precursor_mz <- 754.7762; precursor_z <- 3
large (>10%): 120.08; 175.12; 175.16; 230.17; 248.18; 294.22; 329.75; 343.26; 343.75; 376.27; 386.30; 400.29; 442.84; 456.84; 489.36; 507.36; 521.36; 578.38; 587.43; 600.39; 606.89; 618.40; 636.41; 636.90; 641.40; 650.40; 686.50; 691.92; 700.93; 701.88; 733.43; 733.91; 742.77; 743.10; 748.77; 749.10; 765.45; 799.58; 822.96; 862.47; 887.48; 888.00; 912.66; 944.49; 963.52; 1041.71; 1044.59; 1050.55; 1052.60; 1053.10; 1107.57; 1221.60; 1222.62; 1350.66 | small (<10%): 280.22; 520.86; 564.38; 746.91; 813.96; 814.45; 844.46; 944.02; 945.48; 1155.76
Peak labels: 376.27 is y1 +K[TMT6plex]; 489.36 is y2 +L; 618.40 is y3 +E; 733.43 is y4 +D; 862.47 is y5 +E; 963.52 is y6 +T; 1050.55 is y7 +S; 1107.57 is y8 +G; 1350.66 is y10 +EN; 587.43 is b1 +[TMT6plex]-K[TMT6plex]; 294.22 is b1^2; 686.50 is b2 +V; 343.75 is b2^2; 799.58 is b3 +L; 400.29 is b3^2; 912.66 is b4 +L; 456.84 is b4^2; 1041.71 is b5 +E; 521.36 is b5^2; 1155.76 is b6 +N; 578.38 is b6^2; 606.89 is b7^2 +G; 650.40 is b8^2 +S; 700.93 is b9^2 +T; 765.45 is b10^2 +E; 822.96 is b11^2 +D; 887.48 is b12^2 +E; 944.02 is b13^2 +L; 600.39 is y3-H2O; 844.46 is y5-H2O; 641.40 is b8-H2O^2; 691.92 is b9-H2O^2; 813.96 is b11-H2O^2; 814.45 is b11-NH3^2; 748.77 is precursor-H2O^3; 749.10 is precursor-NH3^3; 230.17 is whole tag
Peptide candidates:
* [TMT6plex]-K[TMT6plex]VLLENGSTEDELK[TMT6plex] [99%]
Theoretical neutral mass: 2261.3087 Da
Precursor mass error: -0.9 ppm
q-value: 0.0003
Residues whose order the peaks leave open: none

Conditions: The specimen is from Qipengyuania flava. The study asks how the cold-seep bacterium Erythrobacter flavus 21-3, which lacks the Sox complex, oxidises thiosulfate and makes zero-valent sulfur. TMT proteomics compared cells grown in 2216E medium with or without 40 mM thiosulfate, harvested at 18 h and 36 h, in three biological replicates. Candidate genes were then tested with knockout mutants. Sample conditions: strain: 21-3; genome: CP032228; material: cells; genotype: wild type; medium: 2216E marine broth in artificial seawater. Protease used: trypsin. MS instrument: Q Exactive Plus | fragmentation: HCD.